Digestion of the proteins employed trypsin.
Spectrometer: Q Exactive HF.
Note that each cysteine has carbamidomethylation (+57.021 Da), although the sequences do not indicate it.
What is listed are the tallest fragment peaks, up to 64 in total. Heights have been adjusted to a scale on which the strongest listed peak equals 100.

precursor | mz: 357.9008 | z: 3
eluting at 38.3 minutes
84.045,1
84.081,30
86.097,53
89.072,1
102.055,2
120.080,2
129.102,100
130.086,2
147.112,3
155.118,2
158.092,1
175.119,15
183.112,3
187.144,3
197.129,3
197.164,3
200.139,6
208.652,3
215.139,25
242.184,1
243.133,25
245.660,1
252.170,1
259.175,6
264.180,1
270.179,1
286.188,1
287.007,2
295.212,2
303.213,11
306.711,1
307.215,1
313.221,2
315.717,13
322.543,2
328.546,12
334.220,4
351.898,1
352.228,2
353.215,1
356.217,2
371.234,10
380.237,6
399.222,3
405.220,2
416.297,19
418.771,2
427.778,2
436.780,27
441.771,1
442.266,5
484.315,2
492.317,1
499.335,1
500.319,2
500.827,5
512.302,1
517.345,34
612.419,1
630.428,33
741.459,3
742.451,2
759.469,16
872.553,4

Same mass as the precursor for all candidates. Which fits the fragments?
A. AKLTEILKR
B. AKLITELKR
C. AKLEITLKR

C fits best. Matched b and y ions by option: 11 for A, 12 for B and 16 for C.

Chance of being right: 0.99
Fragment ions:
- 84.045: imm E-H2O
- 84.081: imm K-NH3
- 86.097: imm L/I
- 102.055: imm E
- 158.092: y1-NH3
- 175.119: y1
- 183.112: b2-NH3
- 187.144: IT-CO internal
- 197.129: IT-H2O internal
- 200.139: b2
- 208.652: y3(2+)
- 215.139: IT internal
- 242.184: KL internal
- 243.133: LE internal
- 259.175: y4(2+)
- 286.188: y2-NH3
- 295.212: b3-H2O
- 303.213: y2
- 306.711: y5-H2O(2+)
- 313.221: b3
- 315.717: y5(2+)
- 334.220: y8(3+)
- 351.898: p-H2O(3+)
- 352.228: p-NH3(3+)
- 356.217: LEI internal
- 371.234: y6-H2O(2+)
- 380.237: y6(2+)
- 416.297: y3
- 427.778: y7-H2O(2+)
- 436.780: y7(2+)
- 442.266: b4
- 484.315: KLEI internal
- 492.317: y8-NH3(2+)
- 499.335: y4-H2O
- 500.319: y4-NH3
- 500.827: y8(2+)
- 517.345: y4
- 612.419: y5-H2O
- 630.428: y5
- 741.459: y6-H2O
- 759.469: y6
- 872.553: y7